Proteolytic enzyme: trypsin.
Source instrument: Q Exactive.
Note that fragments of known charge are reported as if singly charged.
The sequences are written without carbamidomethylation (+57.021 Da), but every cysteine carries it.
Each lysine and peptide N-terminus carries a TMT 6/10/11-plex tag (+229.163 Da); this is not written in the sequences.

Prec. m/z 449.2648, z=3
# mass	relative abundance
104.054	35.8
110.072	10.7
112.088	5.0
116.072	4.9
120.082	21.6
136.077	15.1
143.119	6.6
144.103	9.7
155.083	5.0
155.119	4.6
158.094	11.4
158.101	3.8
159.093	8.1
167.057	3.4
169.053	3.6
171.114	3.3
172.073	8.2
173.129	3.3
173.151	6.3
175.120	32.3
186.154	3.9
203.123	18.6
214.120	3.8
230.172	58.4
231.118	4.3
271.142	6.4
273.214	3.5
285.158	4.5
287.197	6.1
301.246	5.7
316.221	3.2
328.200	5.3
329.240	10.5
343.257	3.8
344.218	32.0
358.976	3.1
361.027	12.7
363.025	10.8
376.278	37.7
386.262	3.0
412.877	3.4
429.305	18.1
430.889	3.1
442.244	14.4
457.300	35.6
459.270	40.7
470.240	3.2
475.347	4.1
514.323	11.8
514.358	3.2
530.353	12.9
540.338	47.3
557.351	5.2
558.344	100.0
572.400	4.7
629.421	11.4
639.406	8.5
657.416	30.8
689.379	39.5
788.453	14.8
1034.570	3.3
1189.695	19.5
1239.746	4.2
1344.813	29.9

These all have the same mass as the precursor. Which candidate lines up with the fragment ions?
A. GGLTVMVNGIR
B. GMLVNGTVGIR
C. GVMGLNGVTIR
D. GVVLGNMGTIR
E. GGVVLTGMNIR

Answer: A
Matching the b and y ions to the spectrum gives 9 for A, 2 for B, 3 for C, 3 for D and 3 for E.

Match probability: 99%
Marked peaks: 104.054 imm(M), 112.088 imm(R-17), 143.119 internal GL-28, 158.094 y1-17, 171.114 internal GL, 172.073 internal NG, 175.120 y1, 203.123 internal VM-28, 214.120 internal VN, 230.172 whole tag, 231.118 internal VM, 271.142 internal VNG, 285.158 internal NGI, 287.197 b1, 316.221 a2, 328.200 y3-17, 344.218 b2, 429.305 a3, 442.244 y4-17, 457.300 b3, 459.270 y4, 530.353 a4, 540.338 b4-18, 558.344 b4, 629.421 a5, 639.406 b5-18, 657.416 b5, 689.379 y6, 788.453 b6